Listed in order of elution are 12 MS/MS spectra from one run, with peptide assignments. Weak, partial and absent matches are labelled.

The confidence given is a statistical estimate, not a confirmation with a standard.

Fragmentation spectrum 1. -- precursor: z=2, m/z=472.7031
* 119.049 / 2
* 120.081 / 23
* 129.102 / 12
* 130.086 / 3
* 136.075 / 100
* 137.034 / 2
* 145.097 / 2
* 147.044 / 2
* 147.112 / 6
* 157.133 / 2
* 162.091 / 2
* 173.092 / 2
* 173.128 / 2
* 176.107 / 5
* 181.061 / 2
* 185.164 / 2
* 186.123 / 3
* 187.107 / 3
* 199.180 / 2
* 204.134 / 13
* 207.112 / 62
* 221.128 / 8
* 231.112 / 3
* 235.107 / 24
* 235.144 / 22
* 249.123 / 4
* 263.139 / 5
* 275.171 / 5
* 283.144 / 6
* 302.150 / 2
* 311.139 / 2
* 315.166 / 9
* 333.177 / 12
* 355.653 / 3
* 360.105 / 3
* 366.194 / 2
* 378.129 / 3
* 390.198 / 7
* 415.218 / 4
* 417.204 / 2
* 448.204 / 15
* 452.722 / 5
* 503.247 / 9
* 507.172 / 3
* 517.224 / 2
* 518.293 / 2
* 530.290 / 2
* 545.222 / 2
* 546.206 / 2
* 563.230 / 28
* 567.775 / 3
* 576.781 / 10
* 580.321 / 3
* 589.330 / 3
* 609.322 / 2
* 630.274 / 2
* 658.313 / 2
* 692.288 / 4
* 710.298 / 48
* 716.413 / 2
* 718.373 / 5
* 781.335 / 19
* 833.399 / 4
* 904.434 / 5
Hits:
1) YAFDDEGK, 99%
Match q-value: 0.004 | Observed mass: 943.392 Da
Ions assigned: {"136.08": "Imm-Y", "207.11": "a2", "710.30": "y6", "563.23": "y5", "235.11": "b2", "120.08": "Imm-F", "781.34": "y7", "448.20": "y4", "204.13": "y2", "129.10": "y1-H2O", "333.18": "y3", "315.17": "y3-H2O", "147.11": "y1", "692.29": "y6-H2O", "507.17": "internal FDDE", "130.09": "y1-NH3", "378.13": "internal FDD", "355.65": "y6++", "186.12": "y2-H2O", "360.11": "internal DDE", "187.11": "y2-NH3", "545.22": "y5-H2O", "546.21": "y5-NH3"}
Likely also present: VYFTADEAKDAGK, 3+, precursor 472.23. Ions: b2 263.14, y3 275.17, y4 390.20, y5 518.29, y6 589.33, y7 718.37, y8 833.40, y9 904.43

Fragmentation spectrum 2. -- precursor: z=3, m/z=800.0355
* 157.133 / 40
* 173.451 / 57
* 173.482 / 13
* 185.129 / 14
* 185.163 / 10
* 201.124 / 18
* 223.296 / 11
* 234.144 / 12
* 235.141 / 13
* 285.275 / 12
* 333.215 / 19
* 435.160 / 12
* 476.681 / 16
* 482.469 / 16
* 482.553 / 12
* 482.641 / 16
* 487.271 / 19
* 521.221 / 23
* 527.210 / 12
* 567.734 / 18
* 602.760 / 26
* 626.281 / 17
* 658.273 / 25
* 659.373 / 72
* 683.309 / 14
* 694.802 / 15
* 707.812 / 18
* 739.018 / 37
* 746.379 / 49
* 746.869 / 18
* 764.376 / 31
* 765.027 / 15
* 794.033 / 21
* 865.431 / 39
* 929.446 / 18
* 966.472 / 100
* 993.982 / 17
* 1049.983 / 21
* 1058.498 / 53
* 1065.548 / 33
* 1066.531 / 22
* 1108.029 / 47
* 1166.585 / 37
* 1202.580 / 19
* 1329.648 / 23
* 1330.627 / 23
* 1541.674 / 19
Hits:
1) HDDDKEETVYTVTTTNTDSVK, 90%
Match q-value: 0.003 | Observed mass: 2397.085 Da
Ions assigned: {"966.47": "y9", "746.38": "y7-H2O", "865.43": "y8", "1166.59": "y11", "1065.55": "y10", "764.38": "y7", "658.27": "b11-H2O++", "1329.65": "y12", "794.03": "p-H2O+++", "333.22": "y3", "707.81": "b12-H2O++", "476.68": "b8-H2O++", "435.16": "b7++"}

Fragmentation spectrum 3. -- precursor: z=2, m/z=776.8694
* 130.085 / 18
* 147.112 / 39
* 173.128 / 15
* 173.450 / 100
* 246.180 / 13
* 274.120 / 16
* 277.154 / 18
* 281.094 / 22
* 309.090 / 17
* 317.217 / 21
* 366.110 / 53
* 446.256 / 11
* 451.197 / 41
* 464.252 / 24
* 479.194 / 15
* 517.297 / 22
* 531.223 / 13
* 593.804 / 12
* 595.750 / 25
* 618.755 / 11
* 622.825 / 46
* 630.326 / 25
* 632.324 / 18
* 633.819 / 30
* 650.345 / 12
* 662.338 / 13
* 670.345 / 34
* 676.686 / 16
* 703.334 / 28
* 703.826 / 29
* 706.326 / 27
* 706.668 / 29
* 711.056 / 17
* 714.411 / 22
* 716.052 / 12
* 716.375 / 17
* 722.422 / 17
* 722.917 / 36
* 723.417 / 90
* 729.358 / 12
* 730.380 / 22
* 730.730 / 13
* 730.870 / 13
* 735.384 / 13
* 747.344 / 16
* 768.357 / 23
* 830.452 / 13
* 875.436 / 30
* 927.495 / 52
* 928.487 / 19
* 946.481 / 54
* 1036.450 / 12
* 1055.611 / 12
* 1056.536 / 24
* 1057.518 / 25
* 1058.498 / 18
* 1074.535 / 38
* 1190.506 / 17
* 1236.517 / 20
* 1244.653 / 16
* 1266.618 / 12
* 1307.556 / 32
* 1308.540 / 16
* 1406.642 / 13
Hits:
1) FC[+58.0055]GIQAKDDAEAVK, 90%
Observed mass: 1551.724 Da
Ions assigned: {"946.48": "y9", "366.11": "b3", "622.83": "y12++", "451.20": "a4", "147.11": "y1", "1074.54": "y10", "1307.56": "b12", "875.44": "y8", "703.83": "b13++", "703.33": "y13++", "1057.52": "y10-NH3", "1056.54": "y10-H2O", "768.36": "p-NH3++", "517.30": "y5", "281.09": "a2", "317.22": "y3", "1236.52": "b11", "632.32": "y6", "130.09": "y1-NH3", "309.09": "b2", "1244.65": "y12", "747.34": "y7", "479.19": "b4", "1406.64": "b13", "246.18": "y2", "1036.45": "b9", "618.76": "b11++", "446.26": "y4"}

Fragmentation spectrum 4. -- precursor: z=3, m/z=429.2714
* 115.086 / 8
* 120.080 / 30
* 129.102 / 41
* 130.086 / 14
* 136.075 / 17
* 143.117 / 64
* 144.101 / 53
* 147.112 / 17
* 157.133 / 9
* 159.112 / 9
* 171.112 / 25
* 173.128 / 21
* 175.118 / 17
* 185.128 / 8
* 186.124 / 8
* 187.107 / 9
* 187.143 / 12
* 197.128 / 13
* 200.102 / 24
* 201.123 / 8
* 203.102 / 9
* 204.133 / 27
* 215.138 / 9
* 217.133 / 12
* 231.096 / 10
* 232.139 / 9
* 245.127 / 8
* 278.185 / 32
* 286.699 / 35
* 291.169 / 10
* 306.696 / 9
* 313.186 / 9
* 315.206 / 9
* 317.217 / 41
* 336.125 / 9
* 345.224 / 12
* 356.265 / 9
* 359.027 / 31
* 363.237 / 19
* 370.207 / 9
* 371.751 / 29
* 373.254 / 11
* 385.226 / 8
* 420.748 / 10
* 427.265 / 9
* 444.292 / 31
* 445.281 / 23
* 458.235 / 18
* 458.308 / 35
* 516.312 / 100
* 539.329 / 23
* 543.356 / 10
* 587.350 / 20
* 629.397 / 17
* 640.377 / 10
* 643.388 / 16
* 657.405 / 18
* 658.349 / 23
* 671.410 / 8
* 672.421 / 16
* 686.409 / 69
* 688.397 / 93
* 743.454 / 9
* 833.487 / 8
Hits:
1) KKVPFGIAQIGK, 99%
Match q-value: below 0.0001 | Observed mass: 1284.792 Da
Ions assigned: {"516.31": "y5", "129.10": "b2++", "317.22": "y3", "120.08": "Imm-F", "204.13": "y2", "657.41": "b6", "147.11": "y1", "629.40": "y6", "130.09": "y1-NH3", "640.38": "b6-NH3", "315.21": "y6++", "313.19": "internal IAQ", "427.27": "y4-H2O", "356.27": "b3", "370.21": "internal GIAQ", "159.11": "y3++", "187.11": "y2-NH3", "833.49": "y8", "186.12": "y2-H2O"}

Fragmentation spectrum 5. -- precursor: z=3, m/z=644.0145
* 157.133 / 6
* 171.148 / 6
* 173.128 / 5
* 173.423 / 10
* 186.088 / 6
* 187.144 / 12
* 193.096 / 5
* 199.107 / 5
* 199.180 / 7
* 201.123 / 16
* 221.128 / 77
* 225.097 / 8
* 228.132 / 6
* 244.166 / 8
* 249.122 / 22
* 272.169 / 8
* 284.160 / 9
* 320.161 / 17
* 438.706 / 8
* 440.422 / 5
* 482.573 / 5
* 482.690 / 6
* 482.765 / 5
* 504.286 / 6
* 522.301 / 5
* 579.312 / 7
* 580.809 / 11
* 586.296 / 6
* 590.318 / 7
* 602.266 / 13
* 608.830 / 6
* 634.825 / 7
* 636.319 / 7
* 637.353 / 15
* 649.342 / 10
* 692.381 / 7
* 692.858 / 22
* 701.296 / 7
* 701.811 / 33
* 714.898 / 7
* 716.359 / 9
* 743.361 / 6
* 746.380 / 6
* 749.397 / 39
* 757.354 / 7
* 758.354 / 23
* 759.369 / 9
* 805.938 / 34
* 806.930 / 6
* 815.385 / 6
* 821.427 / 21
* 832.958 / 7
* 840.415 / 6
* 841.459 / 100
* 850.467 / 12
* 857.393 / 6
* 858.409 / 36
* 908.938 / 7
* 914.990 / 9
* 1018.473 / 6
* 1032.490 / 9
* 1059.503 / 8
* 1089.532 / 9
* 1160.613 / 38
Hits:
1) TFAIISHPDAGKTTLTEK, 90%
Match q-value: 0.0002 | Observed mass: 1929.022 Da
Ions assigned: {"841.46": "y16++", "221.13": "a2", "749.40": "y14++", "1160.61": "y11", "805.94": "y15++", "249.12": "b2", "692.86": "y13++", "320.16": "b3", "201.12": "internal IS", "580.81": "y11++", "649.34": "y12++", "914.99": "y17++", "225.10": "internal SH", "692.38": "y6", "173.13": "internal IS-CO"}

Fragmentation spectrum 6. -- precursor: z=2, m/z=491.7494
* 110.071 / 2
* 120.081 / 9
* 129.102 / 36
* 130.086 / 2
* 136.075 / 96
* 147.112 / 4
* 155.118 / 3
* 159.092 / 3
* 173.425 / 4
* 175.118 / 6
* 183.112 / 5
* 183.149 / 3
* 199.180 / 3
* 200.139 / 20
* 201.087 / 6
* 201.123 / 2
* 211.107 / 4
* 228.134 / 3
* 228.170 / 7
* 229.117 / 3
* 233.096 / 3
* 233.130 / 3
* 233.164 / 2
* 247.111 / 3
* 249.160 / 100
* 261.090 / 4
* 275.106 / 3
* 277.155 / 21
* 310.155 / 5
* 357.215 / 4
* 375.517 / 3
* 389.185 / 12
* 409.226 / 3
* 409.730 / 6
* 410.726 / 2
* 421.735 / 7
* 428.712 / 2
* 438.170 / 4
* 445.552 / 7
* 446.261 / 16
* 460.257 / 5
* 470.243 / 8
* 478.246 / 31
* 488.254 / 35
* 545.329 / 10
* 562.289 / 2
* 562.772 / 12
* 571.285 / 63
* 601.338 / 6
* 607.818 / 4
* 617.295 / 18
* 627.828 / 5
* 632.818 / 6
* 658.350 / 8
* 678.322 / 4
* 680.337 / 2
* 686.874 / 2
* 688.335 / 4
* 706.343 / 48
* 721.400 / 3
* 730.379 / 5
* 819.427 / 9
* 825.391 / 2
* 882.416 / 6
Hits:
1) YLC[+58.0055]VKVEA, 90%
Observed mass: 981.484 Da
Ions assigned: {"249.16": "a2", "136.08": "Imm-Y", "706.34": "y6", "488.25": "internal C[+58.0055]VKV", "277.16": "b2", "446.26": "y4", "389.19": "internal C[+58.0055]VK", "545.33": "y5", "819.43": "y7", "228.17": "internal VK", "201.09": "y2-H2O", "211.11": "internal VE-H2O", "357.22": "internal KVE", "688.34": "y6-H2O", "438.17": "b3", "261.09": "internal C[+58.0055]V", "229.12": "internal VE", "233.10": "internal C[+58.0055]V-CO", "275.11": "internal LC[+58.0055]", "247.11": "internal LC[+58.0055]-CO", "201.12": "internal VE-CO"}

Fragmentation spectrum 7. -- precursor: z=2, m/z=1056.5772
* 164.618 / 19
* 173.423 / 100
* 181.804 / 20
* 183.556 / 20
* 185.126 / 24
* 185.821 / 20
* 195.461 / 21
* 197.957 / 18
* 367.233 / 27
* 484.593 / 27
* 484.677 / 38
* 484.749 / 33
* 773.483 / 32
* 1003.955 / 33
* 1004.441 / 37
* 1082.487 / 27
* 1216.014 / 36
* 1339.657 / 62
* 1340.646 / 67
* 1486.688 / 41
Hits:
1) IALSLKFPEANPWVQAAEK, 60%
Observed mass: 2111.140 Da
Ions assigned: {"1339.66": "y12", "773.48": "b7", "367.23": "b4-H2O", "185.13": "b2"}

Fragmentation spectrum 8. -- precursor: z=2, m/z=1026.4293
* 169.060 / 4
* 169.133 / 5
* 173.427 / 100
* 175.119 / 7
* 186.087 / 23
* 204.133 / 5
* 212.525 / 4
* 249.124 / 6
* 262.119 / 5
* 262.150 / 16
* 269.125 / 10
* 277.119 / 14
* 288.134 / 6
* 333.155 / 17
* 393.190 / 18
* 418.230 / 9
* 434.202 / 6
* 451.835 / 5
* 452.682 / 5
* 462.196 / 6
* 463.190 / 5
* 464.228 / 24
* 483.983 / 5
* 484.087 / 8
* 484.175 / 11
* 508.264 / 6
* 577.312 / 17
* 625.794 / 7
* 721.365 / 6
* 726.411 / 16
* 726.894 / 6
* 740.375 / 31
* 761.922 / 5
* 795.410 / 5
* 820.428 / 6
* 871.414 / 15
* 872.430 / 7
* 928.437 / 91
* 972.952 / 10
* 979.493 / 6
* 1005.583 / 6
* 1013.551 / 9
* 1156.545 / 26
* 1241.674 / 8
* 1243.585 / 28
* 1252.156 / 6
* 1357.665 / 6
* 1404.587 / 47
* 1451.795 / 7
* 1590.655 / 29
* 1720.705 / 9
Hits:
1) ANFEGEC[+58.0055]SEVGMYLAMSR, 90%
Observed mass: 2050.844 Da
Ions assigned: {"928.44": "y8", "1404.59": "y12", "740.38": "y6", "1590.66": "y14", "1243.59": "y11", "1156.55": "y10", "464.23": "y4", "186.09": "b2", "393.19": "y3", "333.16": "b3", "577.31": "y5", "262.15": "y2", "871.41": "y7", "277.12": "internal FE", "175.12": "y1", "434.20": "a4", "462.20": "b4", "249.12": "internal FE-CO", "262.12": "internal NF", "169.06": "b2-NH3"}

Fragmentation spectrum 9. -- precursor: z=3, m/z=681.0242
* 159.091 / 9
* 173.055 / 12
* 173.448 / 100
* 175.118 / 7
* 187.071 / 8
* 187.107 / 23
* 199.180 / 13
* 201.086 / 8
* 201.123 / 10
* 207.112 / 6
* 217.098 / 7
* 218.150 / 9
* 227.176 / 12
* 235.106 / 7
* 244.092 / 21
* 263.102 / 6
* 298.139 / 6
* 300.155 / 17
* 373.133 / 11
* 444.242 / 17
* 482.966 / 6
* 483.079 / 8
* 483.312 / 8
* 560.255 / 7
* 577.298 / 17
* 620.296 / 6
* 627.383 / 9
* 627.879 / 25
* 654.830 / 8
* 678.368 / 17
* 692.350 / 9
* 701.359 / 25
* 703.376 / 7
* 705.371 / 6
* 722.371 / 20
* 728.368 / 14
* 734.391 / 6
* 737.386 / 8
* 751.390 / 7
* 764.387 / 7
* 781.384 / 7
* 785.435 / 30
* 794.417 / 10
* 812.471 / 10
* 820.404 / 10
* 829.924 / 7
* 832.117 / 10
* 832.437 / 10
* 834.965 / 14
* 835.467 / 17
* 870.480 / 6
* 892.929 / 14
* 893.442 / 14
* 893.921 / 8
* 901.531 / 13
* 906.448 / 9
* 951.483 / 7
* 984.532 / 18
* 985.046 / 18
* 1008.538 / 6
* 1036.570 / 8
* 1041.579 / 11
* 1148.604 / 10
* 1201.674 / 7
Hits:
1) DGAEVTLTFAGHTIALPEAK, 90%
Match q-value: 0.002 | Observed mass: 2040.051 Da
Ions assigned: {"785.44": "y15++", "244.09": "b3", "444.24": "y4", "678.37": "y13++", "835.47": "y16++ 13C", "834.97": "y16++", "173.06": "b2", "373.13": "b4", "201.12": "y2-NH3", "218.15": "y2", "1036.57": "y10"}

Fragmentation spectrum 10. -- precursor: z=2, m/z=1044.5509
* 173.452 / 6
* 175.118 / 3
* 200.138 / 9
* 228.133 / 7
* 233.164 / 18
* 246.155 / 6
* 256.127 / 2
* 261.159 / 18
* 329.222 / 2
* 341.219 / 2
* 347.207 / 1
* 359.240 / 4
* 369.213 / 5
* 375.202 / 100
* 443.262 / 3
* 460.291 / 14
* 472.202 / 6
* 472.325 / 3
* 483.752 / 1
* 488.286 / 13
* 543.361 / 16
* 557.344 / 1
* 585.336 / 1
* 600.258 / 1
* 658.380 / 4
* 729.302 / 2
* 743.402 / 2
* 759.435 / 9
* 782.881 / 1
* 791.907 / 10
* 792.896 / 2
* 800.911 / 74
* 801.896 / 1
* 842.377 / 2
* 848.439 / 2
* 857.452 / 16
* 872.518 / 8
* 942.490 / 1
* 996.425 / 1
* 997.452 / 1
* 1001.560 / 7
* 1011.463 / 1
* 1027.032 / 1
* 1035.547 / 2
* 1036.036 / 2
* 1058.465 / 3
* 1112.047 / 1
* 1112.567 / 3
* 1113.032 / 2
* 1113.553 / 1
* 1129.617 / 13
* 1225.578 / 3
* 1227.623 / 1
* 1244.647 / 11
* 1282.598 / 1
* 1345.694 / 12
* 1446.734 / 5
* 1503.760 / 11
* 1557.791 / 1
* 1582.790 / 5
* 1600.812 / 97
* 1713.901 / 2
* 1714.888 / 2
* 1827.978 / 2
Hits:
1) FINLPGTTDQELTDALIAR, 99%
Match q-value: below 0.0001 | Observed mass: 2087.087 Da
Ions assigned: {"375.20": "b3", "1600.81": "y15", "800.91": "y15++", "261.16": "b2", "233.16": "a2", "857.45": "y16++", "543.36": "y5", "460.29": "a4", "1129.62": "y10", "488.29": "b4", "1345.69": "y12", "1503.76": "y14", "1244.65": "y11", "791.91": "y15-H2O++", "759.44": "y7", "200.14": "internal IN-CO", "872.52": "y8", "1001.56": "y9", "228.13": "internal IN", "246.16": "y2", "472.20": "internal PGTTD", "1582.79": "y15-H2O", "1446.73": "y13", "369.21": "internal LPGT", "359.24": "y3", "658.38": "y6", "175.12": "y1", "472.33": "y4", "341.22": "internal INL", "256.13": "internal PGT", "743.40": "b7", "1036.04": "p-NH3++", "1713.90": "y16", "848.44": "y16-H2O++", "1035.55": "p-H2O++", "585.34": "b5", "1227.62": "y11-NH3", "600.26": "internal PGTTDQ", "347.21": "a3", "557.34": "a5"}

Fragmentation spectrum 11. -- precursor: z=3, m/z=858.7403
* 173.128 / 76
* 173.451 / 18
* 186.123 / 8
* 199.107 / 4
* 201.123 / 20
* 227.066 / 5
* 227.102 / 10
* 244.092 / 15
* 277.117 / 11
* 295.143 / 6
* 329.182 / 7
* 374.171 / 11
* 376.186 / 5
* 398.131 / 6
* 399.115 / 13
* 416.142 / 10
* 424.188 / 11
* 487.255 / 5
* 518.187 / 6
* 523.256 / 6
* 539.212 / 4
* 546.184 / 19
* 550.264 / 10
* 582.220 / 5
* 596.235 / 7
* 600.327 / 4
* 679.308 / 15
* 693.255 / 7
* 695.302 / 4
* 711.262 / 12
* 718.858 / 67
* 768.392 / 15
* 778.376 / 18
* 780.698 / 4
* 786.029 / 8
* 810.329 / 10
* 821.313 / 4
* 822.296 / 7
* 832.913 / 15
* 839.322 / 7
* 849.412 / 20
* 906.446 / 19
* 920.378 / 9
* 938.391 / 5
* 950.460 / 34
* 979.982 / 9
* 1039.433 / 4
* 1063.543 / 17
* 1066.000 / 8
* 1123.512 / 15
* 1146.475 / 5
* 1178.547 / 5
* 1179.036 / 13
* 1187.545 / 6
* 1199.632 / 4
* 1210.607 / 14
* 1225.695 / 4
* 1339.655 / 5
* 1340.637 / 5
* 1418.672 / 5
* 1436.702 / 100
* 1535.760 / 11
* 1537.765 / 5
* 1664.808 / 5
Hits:
1) SIQDGDFFEVPEFLTAVENC[+58.0055]KK, 90%
Observed mass: 2573.199 Da
Ions assigned: {"1436.70": "y12", "173.13": "a2", "718.86": "y12++", "950.46": "y8", "201.12": "b2", "849.41": "y7", "906.45": "y15++", "778.38": "y6", "1063.54": "y9", "768.39": "y13++", "832.91": "y14++", "679.31": "y5", "244.09": "internal QD", "1123.51": "y19++", "1210.61": "y10", "1179.04": "y20-NH3++", "424.19": "internal FFE", "1535.76": "y13", "374.17": "internal PEF", "277.12": "internal FE", "227.10": "internal PE", "416.14": "internal QDGD", "550.26": "y4", "979.98": "y16++", "1066.00": "y18++", "329.18": "b3", "523.26": "internal FFEV", "1187.55": "y20++", "295.14": "internal FF", "1664.81": "y14", "1339.66": "y11", "376.19": "internal FEV", "487.26": "internal PEFL", "1178.55": "y20-H2O++", "539.21": "internal DFFE", "1039.43": "b9", "199.11": "internal PE-CO"}

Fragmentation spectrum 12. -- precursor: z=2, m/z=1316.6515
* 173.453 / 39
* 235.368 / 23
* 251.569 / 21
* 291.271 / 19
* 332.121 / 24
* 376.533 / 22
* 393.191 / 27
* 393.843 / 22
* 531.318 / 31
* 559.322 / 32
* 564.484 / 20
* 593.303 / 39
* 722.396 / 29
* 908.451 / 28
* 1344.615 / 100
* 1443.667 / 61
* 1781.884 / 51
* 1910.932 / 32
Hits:
1) AFLGGLYEGPAIVGSSLEYDSIMSR, 90%
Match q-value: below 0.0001 | Observed mass: 2631.288 Da
Ions assigned: {"1344.62": "y12", "1443.67": "y13", "1781.88": "y17", "593.30": "y5", "559.32": "b6", "1910.93": "y18", "722.40": "b7", "908.45": "b9", "393.19": "y3"}

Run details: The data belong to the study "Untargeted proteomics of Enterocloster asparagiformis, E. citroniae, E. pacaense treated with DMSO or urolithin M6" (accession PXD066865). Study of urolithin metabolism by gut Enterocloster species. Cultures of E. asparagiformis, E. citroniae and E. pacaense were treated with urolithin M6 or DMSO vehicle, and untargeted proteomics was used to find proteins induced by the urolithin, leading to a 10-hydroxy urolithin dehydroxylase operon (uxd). Sample conditions: material: cell lysate; treatment: vehicle (DMSO); time: 4 h. Digestion enzyme: trypsin. The peptides were measured on Orbitrap Fusion.